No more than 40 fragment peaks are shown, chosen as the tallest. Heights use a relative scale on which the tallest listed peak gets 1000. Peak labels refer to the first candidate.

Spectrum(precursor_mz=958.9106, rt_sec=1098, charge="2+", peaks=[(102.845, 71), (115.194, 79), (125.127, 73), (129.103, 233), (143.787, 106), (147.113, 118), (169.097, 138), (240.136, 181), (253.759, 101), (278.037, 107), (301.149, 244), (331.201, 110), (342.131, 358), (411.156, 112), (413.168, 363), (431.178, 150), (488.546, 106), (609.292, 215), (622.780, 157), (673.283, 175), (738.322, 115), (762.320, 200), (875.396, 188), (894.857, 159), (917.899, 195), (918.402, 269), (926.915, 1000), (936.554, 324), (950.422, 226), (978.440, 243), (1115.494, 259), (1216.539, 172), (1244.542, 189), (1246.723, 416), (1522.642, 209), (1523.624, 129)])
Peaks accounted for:
| m/z | ion |
|---|---|
| 147.113 | y1 |
| 673.283 | y5 |
| 894.857 | y14 2+ |
| 301.149 | b3 |
| 978.440 | b8 |
| 1115.494 | b9 |
| 1244.542 | b10 |
| 622.780 | b10 2+ |
| 1522.642 | b12 |
| 129.103 | y1-H2O |
| 609.292 | y5-CH4SO |
| 875.396 | y7-CH4SO |
| 169.097 | b2-NH3 |
| 1216.539 | a10 |
| 926.915 | parent-CH4SO 2+ |
ID: KGDQC(cam)EFLHEYDM(ox)TK (99%)
Share of listed intensity explained: 49%
Cleavages seen: 7 of 14

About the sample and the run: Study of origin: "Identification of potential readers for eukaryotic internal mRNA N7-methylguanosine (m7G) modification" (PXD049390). Derived from Homo sapiens. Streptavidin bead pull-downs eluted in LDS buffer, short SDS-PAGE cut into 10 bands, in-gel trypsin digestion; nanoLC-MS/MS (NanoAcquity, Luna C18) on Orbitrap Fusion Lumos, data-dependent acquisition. The digest was prepared with trypsin. The peptides were measured on Orbitrap Fusion Lumos.